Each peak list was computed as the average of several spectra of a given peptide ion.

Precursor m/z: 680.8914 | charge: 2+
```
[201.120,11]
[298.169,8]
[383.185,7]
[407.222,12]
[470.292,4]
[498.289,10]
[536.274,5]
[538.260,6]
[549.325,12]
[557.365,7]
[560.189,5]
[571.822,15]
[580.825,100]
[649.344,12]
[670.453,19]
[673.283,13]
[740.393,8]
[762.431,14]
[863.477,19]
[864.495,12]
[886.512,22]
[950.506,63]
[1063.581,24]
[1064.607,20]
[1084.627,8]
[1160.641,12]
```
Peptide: SLPLSTLIEM(ox)LK (confident)
Modifications: oxidation on M10; Monoisotopic mass: 1359.7683 Da; Share of listed intensity explained: 77%; Cleavages seen: 8 of 11; Residues whose order the peaks leave open: S1-L2, M10-K12
Fragment assignments:
```
[201.120,11] = b2
[298.169,8] = b3
[383.185,7] = unknown
[407.222,12] = y3
[470.292,4] = a5
[498.289,10] = b5
[536.274,5] = y4
[538.260,6] = unknown
[549.325,12] = unknown
[557.365,7] = unknown
[560.189,5] = unknown
[571.822,15] = y10-H2O²⁺
[580.825,100] = y10²⁺
[649.344,12] = y5
[670.453,19] = unknown
[673.283,13] = unknown
[740.393,8] = unknown
[762.431,14] = y6
[863.477,19] = y7
[864.495,12] = y7+i
[886.512,22] = y8-CH4SO
[950.506,63] = y8
[1063.581,24] = y9
[1064.607,20] = unknown
[1084.627,8] = unknown
[1160.641,12] = y10
```

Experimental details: Organism of origin: Zea mays. Fragmentation = CID.